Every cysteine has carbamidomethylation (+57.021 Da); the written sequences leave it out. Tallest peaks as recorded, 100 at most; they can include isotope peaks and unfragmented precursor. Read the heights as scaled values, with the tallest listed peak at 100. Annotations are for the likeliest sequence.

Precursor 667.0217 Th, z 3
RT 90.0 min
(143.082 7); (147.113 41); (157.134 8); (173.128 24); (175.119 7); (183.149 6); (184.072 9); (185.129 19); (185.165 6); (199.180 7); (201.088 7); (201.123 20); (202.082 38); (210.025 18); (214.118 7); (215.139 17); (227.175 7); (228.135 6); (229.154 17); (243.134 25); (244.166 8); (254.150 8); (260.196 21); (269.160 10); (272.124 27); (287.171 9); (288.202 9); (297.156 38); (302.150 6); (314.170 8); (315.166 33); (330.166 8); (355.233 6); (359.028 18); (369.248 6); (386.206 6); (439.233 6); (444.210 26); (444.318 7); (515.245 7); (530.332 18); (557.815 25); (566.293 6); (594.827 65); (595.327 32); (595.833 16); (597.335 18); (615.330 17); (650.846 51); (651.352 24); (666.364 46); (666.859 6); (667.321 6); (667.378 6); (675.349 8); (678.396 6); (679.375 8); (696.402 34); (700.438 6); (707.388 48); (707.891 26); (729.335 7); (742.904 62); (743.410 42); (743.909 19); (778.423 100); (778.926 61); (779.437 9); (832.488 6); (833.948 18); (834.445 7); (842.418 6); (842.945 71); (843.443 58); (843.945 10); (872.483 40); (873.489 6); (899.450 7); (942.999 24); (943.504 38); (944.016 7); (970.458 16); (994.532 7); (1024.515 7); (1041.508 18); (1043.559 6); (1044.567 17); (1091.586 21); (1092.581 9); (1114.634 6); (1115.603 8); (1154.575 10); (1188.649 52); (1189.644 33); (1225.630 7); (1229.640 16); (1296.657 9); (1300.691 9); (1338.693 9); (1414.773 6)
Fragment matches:
- 147.113: y1+
- 260.196: y2+
- 444.318: y4+
- 1114.634: y10+
- 557.815: y10++
- 1229.640: y11+
- 615.330: y11++
- 1300.691: y12+
- 650.846: y12++
- 707.388: y13++
- 742.904: y14++
- 778.423: y15++
- 842.945: y16++
- 942.999: y18++
- 202.082: b2+
- 315.166: b3+
- 444.210: b4+
- 515.245: b5+
- 833.948: y16-H2O++
- 184.072: b2-H2O+
- 297.156: b3-H2O+
- 287.171: a3+
- 143.082: int. AA
- 157.134: int. AI-CO
- 173.128: int. SL-CO
- 185.129: int. AI
- 201.088: int. EA
- 201.123: int. SL
- 215.139: int. LE-CO
- 243.134: int. LE
- 272.124: int. EAA
- 314.170: int. LEA
- 330.166: int. SLE
- 651.352: y12++ 13C
- 707.891: y13++ 13C
- 743.410: y14++ 13C
- 743.909: y14++ 13C2
- 778.926: y15++ 13C
- 834.445: y16-H2O++ 13C
- 843.443: y16++ 13C
- 843.945: y16++ 13C2
- 943.504: y18++ 13C
Plausible peptides:
* (carb)-ASLEAAIADAEQRGELAIK | 99%
Chemical formula: C84H143N25O31
Intensity explained: 60%
Backbone bonds with an ion: 12 of 18
Protein match: Keratin, type II cytoskeletal 8 (KRT8, P05787)

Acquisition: The sample was taken from Homo sapiens. The sample: material: lung tissue; clinical group: lung adenocarcinoma tumor; method: nanoLC-MS/MS, Q Exactive Plus, data-dependent, label-free. Proteolysis: trypsin. The technique used to fragment the peptides was HCD.